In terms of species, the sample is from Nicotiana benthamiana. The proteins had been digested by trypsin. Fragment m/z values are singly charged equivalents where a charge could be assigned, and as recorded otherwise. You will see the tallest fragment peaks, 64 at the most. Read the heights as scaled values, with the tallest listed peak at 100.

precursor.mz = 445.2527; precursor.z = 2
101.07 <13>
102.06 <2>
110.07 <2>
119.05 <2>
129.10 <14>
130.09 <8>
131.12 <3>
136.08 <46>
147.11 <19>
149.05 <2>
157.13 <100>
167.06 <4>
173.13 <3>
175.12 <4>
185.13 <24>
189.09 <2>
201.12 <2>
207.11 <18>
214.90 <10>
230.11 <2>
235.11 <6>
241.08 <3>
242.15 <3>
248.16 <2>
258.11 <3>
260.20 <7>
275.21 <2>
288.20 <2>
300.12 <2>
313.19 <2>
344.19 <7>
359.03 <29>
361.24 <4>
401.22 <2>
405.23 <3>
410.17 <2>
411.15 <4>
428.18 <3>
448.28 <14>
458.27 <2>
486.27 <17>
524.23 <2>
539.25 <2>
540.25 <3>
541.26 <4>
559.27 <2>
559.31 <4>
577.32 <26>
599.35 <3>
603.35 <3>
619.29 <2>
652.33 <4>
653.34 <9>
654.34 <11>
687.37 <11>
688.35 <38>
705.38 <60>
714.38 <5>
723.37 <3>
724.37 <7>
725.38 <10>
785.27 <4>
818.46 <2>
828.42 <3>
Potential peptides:
* ALQQ(+0.98)STLK, 99%
PTMs: deamidation on Q4
Elemental formula: C38H68N10O14
Explained intensity: 61%
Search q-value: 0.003
Order not fixed by the main ion series: none
Matched peaks:
157.13: a2+
705.38: y6+
688.35: y6-NH3+
577.32: y5+
185.13: b2+
147.11: y1+
448.28: y4+
129.10: y1-H2O+
101.07: Q immonium
687.37: y6-H2O+
725.38: b7-H2O+
130.09: y1-NH3+
344.19: y6-H2O++
260.20: y2+
361.24: y3+
559.31: y5-H2O+
242.15: int LQ
258.11: int QQ(+0.98)
189.09: int ST
230.11: int QQ(+0.98)-CO
313.19: b3+
818.46: y7+
401.22: y7-NH3++